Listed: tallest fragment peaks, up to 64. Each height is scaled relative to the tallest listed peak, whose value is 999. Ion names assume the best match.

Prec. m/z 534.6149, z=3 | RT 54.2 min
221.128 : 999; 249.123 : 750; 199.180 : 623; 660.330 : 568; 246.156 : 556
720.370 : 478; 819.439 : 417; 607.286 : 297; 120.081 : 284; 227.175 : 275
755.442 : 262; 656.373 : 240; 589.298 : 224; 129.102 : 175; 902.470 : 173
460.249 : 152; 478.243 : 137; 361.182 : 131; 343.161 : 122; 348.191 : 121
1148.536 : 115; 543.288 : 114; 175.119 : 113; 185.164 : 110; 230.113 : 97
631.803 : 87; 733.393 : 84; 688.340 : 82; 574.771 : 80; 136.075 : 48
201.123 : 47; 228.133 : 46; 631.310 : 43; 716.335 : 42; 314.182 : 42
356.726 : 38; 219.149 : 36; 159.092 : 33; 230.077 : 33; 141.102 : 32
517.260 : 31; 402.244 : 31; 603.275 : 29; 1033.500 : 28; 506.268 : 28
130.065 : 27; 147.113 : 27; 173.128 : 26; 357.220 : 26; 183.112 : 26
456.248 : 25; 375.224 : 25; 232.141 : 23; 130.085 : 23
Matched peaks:
- 175.119: y1+
- 199.180: a2+
- 227.175: b2+
- 246.156: y2+
- 343.161: int LND
- 361.182: y3+
- 456.248: int LLND
- 460.249: y4+
- 517.260: y8++
- 574.771: y9++
- 589.298: y5+
- 660.330: y6+
- 688.340: y11++
- 902.470: y7+
- 1033.500: y8+
- 1148.536: y9+
First choice: ILLNDMK(+114.04)AEVDAR 99%
Formula: C67H116N20O23S
Calculated monoisotopic mass: 1600.8243 Da
Bonds covered: 10 of 12
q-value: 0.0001
Species: Mus musculus
Neutral mass: 1600.823 Da
Residues whose order the peaks leave open: L3-N4

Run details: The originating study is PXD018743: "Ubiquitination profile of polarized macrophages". The material is from Mus musculus. Proteolysis was carried out with trypsin. Fragmentation: HCD; instrument: Q Exactive.